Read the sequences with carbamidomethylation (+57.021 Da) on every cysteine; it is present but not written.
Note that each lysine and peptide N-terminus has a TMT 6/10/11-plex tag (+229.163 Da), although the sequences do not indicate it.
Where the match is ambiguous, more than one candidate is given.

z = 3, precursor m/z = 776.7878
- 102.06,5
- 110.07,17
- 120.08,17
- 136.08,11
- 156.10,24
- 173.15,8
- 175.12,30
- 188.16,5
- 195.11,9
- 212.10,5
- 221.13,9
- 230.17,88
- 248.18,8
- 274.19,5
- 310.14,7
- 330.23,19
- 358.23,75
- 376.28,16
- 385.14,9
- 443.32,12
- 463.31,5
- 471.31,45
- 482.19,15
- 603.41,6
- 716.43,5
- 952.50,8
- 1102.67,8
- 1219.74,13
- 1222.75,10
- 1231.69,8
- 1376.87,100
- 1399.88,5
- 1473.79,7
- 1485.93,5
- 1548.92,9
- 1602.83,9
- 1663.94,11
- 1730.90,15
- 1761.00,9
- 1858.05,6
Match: QLPPN(+0.98)GDPNFKLFIIR, 90%
Molecular formula: C104[13C]8H176N24[15N]2O27; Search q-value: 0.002; Protein: Far upstream element-binding protein 2 (KHSRP, Q92945); Position in protein: 463-478; Organism: Homo sapiens; Precursor neutral mass: 2327.342 Da; Residues the ladder does not order: G6-D7, P8-I15
Fragment ions:
120.08,F immonium
175.12,y1
195.11,int PP
212.10,int PN
230.17,tag ion
310.14,int PPN(+0.98)
330.23,a1
358.23,b1
385.14,int PN(+0.98)GD
443.32,a2
471.31,b2
482.19,int PPN(+0.98)GD
716.43,int PNFK
952.50,b7
1376.87,y9
1548.92,y11
1663.94,y12
1761.00,y13
1858.05,y14

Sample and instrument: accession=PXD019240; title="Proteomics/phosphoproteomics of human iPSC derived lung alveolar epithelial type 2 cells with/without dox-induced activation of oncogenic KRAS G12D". Material from Homo sapiens was analysed. Protease: trypsin. MS/MS acquired on Q Exactive HF-X. Fragment peaks have been charge-reduced to 1+ wherever their charge could be determined.